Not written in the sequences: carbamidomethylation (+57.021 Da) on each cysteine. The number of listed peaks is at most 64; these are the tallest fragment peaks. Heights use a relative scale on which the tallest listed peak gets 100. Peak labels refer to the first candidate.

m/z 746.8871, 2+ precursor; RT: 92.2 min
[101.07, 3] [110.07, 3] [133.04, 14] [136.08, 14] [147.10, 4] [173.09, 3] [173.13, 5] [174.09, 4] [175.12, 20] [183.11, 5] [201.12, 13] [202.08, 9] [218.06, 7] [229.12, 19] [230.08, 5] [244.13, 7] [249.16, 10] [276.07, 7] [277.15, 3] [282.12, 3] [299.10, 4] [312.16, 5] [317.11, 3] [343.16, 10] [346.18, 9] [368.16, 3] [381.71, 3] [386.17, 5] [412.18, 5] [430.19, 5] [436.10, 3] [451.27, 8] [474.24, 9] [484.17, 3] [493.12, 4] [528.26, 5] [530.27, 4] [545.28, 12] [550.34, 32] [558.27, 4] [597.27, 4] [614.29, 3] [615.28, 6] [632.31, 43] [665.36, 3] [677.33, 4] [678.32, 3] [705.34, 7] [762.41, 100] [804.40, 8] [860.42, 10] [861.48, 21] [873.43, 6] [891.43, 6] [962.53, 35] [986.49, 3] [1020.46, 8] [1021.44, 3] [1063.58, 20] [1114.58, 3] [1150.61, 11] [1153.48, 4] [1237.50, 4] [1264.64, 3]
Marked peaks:
175.12  y1 +R
451.27  y3 +YL
550.34  y4 +V
665.36  y5 +D
762.41  y6 +P
381.71  y6²⁺
861.48  y7 +V
962.53  y8 +T
1063.58  y9 +T
1150.61  y10 +S
229.12  b2 +LD
343.16  b3 +N
430.19  b4 +S
412.18  b4-H2O
201.12  a2
174.09  int. NS-CO
202.08  int. NS
230.08  int. DN
299.10  int. DNS-H2O
312.16  int. VPD
317.11  int. DNS
136.08  Imm-Y
Possible peptides:
#1 LDNSTTVPDVYLR, 0.99
PTMs: none | Theoretical neutral mass: 1491.7569 Da | Share of listed intensity explained: 57% | Cleavages seen: 10 of 12 | Observed mass: 1491.760 Da | Stretches of unproven order: L1-D2, Y11-L12
Another precursor seems to contribute: IYSGHFVSIGCCDISAQGNR (3+, m/z 747.68): b2 277.15, y3 346.18, y4 474.24, y5 545.28, b5 558.27, y6 632.31, b6 705.34, b7 804.40, y8 860.42, b8 891.43, y9 1020.46, y11 1237.50

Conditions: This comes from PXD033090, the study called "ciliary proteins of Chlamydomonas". Origin (species): Chlamydomonas reinhardtii. Cleavage enzyme: trypsin. Recorded with HCD fragmentation (instrument: Q Exactive HF).